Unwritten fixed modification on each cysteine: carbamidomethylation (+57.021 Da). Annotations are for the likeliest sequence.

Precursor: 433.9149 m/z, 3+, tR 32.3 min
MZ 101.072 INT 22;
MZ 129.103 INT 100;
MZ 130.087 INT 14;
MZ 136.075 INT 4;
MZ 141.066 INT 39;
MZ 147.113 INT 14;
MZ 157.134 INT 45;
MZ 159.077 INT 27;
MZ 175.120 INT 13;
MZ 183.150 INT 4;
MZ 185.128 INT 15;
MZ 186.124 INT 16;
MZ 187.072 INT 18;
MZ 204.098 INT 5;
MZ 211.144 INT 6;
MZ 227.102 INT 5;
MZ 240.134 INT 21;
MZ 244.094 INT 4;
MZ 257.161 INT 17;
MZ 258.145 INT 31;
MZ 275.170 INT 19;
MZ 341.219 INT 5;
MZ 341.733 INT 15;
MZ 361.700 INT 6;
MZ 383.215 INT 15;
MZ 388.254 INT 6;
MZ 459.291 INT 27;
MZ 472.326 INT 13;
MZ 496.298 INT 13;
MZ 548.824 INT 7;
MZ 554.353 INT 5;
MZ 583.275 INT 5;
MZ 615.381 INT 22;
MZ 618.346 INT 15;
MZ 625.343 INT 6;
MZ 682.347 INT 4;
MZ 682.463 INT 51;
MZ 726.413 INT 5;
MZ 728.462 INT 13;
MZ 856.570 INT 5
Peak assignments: y1 +K 147.11; y2 +Q 275.17; y3 +I 388.25; y4 +A 459.29; y6 +GV 615.38; y7 +L 728.46; y8 +K 856.57; b2 +AD 187.07; y1-H2O 129.10; y1-NH3 130.09; y2-H2O 257.16; y2-NH3 258.15; y10-NH3 2+ 548.82; a2 159.08; LGVA internal 341.22; imm(Q) 101.07
Likeliest peptide: ADQEKLGVAIQK
Reliability: firm
Modifications: none
Molecular formula: C56H98N16O19
Precursor error: +2.7 ppm
Intensity explained: 51%
Cleavages seen: 8 of 11

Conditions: Source species: Microbacterium sp. Sample details: strain: Viu2A. Enzymatic digestion was performed using trypsin. Recorded on Q Exactive HF.